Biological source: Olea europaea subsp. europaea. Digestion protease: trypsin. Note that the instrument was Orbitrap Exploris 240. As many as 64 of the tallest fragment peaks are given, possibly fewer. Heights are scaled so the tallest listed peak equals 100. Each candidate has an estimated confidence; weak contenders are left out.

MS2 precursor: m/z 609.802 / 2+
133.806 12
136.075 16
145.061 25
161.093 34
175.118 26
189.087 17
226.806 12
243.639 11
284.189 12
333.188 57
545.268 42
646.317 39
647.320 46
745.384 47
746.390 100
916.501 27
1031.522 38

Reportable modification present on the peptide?
The answer is no.

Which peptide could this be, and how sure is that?
TSDGIVTPDGTR
Confidence in the match: 0.99

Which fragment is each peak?
  161.09 a(2)+
  175.12 y(1)+
  189.09 b(2)+
  333.19 y(3)+
  545.27 y(5)+
  646.32 y(6)+
  745.38 y(7)+